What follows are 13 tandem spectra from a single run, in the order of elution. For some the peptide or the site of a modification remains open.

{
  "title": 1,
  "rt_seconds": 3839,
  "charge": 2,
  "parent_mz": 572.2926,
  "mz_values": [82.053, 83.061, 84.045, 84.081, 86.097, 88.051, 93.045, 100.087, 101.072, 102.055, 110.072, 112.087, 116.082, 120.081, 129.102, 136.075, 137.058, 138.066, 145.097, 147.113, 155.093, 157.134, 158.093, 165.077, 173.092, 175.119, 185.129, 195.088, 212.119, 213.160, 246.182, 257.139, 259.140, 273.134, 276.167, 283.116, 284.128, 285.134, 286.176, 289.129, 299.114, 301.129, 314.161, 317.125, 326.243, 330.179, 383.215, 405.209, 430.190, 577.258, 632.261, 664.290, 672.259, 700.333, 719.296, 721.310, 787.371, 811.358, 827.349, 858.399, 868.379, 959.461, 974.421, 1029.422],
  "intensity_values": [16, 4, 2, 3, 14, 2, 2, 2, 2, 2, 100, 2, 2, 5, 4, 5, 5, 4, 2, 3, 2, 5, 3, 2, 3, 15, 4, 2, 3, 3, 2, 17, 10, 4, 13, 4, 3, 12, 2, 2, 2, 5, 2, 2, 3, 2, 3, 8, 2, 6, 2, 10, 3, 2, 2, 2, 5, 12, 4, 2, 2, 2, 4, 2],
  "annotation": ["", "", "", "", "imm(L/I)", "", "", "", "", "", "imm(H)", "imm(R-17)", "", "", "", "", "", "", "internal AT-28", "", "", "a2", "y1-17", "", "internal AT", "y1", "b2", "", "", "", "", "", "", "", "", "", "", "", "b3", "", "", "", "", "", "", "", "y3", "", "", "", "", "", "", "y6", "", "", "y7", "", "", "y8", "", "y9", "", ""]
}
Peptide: LATASTTDHAR
Est. probability: 0.70
Lower-ranked matches: something unlisted 0.30

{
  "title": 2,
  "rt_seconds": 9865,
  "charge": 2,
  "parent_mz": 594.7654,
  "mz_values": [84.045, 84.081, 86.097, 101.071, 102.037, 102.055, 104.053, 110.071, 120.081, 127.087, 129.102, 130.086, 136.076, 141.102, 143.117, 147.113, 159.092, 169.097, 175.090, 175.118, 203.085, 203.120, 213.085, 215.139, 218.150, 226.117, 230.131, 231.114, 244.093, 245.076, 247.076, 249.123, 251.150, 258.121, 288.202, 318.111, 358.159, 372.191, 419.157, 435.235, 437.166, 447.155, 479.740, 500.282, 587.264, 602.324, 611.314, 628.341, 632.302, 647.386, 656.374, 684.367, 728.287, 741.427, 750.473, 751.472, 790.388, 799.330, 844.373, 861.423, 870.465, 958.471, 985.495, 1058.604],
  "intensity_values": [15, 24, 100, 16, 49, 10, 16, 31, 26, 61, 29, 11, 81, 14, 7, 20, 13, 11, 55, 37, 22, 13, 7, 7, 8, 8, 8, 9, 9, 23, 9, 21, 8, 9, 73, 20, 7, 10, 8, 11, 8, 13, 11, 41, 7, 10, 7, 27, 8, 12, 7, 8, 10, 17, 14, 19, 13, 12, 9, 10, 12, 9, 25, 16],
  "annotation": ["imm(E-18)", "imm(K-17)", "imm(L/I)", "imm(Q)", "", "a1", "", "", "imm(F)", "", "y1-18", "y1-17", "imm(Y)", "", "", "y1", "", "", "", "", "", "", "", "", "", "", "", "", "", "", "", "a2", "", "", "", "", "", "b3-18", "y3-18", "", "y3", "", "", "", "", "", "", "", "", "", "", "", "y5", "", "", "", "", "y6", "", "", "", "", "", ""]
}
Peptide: EFLAYQC(cm)EK
Est. probability: 0.65
Lower-ranked matches: something unlisted 0.35

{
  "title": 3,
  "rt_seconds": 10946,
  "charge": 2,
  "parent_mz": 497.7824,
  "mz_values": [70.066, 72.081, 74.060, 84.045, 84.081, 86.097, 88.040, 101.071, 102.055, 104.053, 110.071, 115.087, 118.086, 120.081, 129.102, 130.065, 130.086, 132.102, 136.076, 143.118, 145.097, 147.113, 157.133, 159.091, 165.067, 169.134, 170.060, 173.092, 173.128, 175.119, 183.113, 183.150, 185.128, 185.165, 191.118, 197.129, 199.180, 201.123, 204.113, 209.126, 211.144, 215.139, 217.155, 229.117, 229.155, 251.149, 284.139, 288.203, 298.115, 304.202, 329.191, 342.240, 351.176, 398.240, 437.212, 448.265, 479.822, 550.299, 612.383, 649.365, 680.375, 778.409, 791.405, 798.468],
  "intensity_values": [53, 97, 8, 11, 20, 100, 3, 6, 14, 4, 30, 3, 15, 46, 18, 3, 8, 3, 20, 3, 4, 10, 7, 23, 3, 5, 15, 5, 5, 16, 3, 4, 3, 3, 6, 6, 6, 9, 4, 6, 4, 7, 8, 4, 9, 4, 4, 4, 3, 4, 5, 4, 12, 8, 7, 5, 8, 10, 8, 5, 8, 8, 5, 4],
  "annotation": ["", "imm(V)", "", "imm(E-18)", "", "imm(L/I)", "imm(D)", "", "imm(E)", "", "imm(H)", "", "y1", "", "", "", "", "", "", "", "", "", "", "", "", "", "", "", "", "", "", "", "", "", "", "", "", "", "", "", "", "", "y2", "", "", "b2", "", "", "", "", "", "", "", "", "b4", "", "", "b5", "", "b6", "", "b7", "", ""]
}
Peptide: LHDAIVEVV
Est. probability: 0.70
Lower-ranked matches: something unlisted 0.30

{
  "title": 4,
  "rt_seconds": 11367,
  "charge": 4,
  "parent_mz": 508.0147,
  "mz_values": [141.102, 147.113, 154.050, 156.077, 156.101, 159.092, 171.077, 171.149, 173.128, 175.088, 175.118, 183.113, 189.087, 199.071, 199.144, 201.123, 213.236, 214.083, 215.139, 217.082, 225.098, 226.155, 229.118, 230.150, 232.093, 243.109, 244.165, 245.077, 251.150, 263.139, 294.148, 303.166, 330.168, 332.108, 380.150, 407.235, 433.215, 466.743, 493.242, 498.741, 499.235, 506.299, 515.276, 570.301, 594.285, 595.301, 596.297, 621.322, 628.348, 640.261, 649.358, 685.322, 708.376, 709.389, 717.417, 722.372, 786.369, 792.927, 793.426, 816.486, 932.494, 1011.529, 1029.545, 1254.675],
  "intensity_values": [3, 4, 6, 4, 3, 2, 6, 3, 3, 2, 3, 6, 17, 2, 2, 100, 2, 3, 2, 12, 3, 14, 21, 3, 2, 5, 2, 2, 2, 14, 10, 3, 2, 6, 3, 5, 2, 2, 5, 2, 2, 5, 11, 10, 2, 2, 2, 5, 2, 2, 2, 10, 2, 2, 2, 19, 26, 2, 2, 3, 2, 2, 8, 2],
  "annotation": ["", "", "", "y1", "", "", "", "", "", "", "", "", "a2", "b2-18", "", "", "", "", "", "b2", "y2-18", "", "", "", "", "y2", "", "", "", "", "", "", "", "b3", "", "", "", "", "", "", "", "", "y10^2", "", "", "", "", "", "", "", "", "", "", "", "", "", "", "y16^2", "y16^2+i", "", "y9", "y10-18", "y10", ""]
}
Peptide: SEDLSSGVPKPPAASILHSH
Est. probability: 0.90
Lower-ranked matches: n/a
Elemental formula: C88H141N25O30
Matched intensity: 18%
Specificity: one end was not made by the enzyme

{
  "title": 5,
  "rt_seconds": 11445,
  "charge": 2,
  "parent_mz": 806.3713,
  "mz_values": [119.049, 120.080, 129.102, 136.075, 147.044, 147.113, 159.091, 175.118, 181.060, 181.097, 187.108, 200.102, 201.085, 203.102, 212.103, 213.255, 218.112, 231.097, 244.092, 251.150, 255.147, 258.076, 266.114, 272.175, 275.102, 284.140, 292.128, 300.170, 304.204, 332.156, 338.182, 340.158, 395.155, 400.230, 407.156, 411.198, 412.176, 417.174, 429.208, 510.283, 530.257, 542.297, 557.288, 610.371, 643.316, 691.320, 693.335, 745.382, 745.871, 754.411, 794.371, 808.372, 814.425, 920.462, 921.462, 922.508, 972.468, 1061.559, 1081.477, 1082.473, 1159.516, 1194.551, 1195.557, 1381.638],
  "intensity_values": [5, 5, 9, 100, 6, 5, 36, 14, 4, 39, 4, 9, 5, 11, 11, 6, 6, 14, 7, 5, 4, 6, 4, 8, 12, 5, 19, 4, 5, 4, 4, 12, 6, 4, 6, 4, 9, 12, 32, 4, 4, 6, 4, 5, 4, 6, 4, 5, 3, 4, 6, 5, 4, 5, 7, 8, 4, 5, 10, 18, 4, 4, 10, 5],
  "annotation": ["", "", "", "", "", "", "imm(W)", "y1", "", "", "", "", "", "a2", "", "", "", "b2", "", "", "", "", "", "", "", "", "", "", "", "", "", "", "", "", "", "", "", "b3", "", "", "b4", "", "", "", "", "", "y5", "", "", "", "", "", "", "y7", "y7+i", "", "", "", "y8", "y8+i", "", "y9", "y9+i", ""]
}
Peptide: TEWLC(cm)LNC(cm)QTKR via the M+1 peak
Est. probability: 0.80
Lower-ranked matches: something unlisted 0.20

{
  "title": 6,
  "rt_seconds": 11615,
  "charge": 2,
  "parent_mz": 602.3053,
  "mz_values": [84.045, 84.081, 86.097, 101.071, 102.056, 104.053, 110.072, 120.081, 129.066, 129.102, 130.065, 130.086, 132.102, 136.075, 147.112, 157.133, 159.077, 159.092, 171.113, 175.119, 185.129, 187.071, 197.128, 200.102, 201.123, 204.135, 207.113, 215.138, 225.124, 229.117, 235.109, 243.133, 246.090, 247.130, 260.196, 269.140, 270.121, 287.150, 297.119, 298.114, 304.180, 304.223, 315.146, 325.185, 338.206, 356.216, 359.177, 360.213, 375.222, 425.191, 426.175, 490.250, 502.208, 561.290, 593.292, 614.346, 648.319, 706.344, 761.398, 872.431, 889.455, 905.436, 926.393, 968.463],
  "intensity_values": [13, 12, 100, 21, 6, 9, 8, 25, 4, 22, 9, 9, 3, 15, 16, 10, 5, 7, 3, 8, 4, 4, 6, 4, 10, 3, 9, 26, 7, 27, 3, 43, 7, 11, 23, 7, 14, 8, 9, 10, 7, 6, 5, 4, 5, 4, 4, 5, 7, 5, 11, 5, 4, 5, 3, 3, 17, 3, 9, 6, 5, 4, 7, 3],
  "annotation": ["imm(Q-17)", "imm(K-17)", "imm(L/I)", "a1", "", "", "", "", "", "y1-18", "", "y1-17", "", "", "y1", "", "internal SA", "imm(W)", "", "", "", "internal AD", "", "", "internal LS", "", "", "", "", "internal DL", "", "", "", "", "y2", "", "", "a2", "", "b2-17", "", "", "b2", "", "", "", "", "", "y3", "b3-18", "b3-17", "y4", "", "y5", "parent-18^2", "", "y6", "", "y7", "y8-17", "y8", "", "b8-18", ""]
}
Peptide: QWQLSADDLK
Est. probability: 0.99
Lower-ranked matches: n/a
Elemental formula: C53H82N14O18
Matched intensity: 55%
Specificity: one end was not made by the enzyme

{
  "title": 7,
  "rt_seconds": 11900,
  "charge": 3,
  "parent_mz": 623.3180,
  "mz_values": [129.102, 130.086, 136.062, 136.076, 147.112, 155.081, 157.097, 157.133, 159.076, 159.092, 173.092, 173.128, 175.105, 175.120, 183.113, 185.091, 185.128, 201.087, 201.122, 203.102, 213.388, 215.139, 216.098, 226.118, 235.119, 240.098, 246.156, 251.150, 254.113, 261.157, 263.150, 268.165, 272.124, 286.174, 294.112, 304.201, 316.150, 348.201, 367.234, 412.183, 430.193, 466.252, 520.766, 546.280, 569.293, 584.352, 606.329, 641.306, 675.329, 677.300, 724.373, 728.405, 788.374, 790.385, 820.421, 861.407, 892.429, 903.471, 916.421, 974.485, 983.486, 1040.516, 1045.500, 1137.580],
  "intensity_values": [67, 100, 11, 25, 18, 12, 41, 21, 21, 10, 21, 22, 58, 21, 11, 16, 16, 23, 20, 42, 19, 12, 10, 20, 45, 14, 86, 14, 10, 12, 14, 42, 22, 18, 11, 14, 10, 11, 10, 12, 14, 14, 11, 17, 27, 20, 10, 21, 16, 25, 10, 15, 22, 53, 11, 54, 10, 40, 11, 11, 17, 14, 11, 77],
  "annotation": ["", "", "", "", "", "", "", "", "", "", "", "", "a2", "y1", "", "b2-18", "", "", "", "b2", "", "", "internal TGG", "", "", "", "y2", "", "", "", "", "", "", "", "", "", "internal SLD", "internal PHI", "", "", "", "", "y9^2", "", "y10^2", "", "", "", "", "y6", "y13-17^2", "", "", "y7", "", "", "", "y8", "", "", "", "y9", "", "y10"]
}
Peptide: TTGGSLDVPHIIMQGDAR
Est. probability: 0.90
Lower-ranked matches: n/a
Elemental formula: C78H130N24O27S
Matched intensity: 34%
Specificity: one end was not made by the enzyme

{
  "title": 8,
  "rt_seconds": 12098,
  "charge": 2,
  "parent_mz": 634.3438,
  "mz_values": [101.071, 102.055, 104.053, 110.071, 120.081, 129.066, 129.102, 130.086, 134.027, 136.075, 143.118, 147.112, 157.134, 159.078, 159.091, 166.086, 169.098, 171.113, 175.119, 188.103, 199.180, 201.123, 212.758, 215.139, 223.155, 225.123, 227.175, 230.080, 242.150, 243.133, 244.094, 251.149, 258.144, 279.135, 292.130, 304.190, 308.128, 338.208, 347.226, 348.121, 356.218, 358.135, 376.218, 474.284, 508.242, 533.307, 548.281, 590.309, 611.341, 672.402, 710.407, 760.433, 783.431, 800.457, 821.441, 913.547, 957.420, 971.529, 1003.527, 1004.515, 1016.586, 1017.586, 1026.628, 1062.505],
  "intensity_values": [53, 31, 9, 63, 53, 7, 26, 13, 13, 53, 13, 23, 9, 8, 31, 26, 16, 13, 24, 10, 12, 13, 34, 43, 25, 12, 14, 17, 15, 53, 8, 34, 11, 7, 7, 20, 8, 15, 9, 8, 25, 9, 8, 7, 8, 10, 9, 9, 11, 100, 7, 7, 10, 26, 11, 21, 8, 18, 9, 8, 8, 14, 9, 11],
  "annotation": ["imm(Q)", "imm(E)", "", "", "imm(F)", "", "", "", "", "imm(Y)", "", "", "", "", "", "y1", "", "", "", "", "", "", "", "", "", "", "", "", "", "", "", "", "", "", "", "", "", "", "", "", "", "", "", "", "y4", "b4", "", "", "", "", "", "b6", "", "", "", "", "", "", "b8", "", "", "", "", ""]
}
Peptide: KYQILNNEVF
Est. probability: 0.40
Lower-ranked matches: something unlisted 0.60

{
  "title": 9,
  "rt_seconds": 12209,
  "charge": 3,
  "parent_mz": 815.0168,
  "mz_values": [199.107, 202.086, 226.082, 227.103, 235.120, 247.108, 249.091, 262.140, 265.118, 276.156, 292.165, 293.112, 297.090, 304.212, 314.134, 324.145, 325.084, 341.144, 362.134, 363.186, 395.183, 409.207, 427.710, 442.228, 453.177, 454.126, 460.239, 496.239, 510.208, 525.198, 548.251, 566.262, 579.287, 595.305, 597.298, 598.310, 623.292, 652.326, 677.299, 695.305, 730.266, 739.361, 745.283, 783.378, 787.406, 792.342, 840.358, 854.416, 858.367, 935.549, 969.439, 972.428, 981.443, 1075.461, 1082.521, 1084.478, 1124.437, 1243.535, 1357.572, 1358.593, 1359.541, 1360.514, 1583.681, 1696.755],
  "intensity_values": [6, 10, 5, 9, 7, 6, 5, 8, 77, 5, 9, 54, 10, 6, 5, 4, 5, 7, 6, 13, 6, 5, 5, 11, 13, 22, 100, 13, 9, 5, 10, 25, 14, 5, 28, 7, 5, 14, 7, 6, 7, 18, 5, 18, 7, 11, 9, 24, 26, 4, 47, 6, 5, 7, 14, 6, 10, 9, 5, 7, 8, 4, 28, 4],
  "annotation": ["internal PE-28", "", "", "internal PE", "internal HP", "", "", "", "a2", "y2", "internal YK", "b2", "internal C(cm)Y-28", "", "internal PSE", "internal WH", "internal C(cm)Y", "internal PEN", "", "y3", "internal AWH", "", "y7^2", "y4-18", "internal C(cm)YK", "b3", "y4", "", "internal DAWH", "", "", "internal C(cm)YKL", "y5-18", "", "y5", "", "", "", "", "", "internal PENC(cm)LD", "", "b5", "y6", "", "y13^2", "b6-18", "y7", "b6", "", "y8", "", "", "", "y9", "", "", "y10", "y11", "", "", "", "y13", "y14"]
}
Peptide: YEC(cm)YKLPENC(cm)LDAWHPSEK via the M+2 peak
Est. probability: 0.99
Lower-ranked matches: n/a
Elemental formula: C108H153N25O36S2
Matched intensity: 76%
Protein match: NADH dehydrogenase [ubiquinone] 1 beta subcomplex subunit 9 (NDUFB9, F6S3Y1)

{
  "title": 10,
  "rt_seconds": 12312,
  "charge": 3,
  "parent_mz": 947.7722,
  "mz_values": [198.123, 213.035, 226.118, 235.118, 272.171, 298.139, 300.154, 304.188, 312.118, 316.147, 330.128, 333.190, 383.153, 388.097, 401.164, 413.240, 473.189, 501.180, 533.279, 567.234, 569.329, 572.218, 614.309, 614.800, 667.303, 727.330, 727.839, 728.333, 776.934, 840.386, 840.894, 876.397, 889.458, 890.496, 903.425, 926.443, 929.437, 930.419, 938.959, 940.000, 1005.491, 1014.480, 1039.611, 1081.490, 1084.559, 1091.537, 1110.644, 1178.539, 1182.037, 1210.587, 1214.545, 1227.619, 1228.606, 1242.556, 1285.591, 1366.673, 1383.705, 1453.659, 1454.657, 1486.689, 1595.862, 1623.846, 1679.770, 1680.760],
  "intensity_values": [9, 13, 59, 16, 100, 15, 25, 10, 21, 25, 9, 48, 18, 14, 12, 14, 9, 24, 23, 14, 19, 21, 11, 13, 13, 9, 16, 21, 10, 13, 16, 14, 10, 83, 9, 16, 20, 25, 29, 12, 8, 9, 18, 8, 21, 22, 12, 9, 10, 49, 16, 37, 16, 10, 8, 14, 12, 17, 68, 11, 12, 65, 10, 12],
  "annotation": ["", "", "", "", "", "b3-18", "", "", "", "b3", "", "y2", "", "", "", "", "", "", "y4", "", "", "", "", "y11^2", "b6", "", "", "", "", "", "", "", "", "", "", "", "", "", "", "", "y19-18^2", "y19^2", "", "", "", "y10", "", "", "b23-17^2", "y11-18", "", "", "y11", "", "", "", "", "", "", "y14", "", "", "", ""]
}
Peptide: VDTVN(deam)HM(ox)ADELINSGHSDAATIAEWK
Est. probability: 0.85
Lower-ranked matches: something unlisted 0.15
Elemental formula: C120H185N33O45S
Matched intensity: 20%
Protein match: Spectrin beta chain (SPTBN1, U3CSG0)

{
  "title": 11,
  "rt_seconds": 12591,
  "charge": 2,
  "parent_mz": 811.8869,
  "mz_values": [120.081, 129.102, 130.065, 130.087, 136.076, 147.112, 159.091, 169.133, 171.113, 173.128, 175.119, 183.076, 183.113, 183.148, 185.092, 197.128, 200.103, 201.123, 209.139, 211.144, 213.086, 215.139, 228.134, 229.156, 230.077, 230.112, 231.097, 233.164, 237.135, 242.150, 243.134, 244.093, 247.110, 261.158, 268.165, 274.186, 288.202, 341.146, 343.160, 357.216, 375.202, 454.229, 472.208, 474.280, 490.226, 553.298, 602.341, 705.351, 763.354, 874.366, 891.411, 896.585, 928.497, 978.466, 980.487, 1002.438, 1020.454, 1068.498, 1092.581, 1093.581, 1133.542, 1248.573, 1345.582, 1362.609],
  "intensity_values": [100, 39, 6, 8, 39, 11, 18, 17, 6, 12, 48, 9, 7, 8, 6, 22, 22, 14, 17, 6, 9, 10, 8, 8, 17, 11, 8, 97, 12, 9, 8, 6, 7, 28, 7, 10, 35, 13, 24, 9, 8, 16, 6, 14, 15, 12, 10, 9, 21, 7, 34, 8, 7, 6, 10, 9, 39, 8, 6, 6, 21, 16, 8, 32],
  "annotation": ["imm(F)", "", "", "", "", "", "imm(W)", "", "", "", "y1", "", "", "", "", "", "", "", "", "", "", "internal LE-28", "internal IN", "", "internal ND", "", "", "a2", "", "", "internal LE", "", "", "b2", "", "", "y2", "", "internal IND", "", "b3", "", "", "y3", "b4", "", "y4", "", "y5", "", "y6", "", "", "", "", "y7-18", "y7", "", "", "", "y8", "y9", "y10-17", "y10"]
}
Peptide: FINDLEQC(cm)QWIR
Est. probability: 0.99
Lower-ranked matches: n/a
Elemental formula: C72H107N19O22S
Matched intensity: 58%
Specificity: one end was not made by the enzyme

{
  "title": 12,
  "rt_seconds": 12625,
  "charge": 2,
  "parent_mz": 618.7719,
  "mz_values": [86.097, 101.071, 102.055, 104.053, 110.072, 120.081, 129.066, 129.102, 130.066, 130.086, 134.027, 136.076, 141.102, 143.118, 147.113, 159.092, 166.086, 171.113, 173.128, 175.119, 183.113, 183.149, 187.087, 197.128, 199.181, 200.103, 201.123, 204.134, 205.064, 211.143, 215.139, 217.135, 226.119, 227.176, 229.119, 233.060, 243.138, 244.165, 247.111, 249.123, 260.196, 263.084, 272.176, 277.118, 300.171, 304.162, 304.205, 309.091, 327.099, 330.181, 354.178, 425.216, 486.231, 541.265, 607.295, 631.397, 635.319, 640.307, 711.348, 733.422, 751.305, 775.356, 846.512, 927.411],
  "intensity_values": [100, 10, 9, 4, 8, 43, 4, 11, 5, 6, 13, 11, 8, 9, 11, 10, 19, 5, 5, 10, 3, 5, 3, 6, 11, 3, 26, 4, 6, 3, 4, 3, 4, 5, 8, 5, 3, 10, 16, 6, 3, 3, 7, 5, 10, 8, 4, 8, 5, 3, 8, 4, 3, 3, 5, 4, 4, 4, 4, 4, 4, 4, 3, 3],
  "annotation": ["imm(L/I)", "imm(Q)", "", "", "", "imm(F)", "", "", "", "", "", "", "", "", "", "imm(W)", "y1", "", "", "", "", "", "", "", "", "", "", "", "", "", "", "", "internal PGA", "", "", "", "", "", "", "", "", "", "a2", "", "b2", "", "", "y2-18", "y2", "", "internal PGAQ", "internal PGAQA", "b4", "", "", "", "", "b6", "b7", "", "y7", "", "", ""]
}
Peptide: LWADPGAQAC(cm)F
Est. probability: 0.80
Lower-ranked matches: something unlisted 0.20

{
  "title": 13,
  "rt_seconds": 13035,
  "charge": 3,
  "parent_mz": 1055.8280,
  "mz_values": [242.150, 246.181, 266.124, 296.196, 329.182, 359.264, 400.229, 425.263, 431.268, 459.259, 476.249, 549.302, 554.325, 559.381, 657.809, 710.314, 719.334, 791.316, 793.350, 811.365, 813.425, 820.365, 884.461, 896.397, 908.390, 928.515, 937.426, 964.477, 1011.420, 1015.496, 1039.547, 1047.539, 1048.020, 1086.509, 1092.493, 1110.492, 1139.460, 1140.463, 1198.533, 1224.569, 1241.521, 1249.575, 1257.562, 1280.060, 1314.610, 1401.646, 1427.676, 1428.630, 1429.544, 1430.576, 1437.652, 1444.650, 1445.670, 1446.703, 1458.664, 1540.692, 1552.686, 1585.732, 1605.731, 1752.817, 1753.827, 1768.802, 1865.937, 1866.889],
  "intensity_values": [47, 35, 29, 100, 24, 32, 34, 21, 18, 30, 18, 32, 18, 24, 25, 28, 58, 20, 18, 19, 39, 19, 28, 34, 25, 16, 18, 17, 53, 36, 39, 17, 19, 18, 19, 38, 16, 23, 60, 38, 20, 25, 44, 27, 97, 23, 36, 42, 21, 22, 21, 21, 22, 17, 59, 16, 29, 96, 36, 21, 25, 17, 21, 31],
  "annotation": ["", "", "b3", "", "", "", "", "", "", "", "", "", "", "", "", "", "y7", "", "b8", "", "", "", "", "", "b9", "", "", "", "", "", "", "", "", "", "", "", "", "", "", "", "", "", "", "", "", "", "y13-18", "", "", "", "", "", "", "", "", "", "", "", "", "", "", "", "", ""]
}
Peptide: GHAGQDQVDFGQTELHTVLFHEPGSSSVW
Est. probability: 0.60
Lower-ranked matches: something unlisted 0.40

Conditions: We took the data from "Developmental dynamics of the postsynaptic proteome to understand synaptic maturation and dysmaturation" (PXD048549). The study covers Callithrix jacchus and Mus musculus. Cleavage enzyme: trypsin. Fragmentation by HCD; spectra measured on Q Exactive HF-X.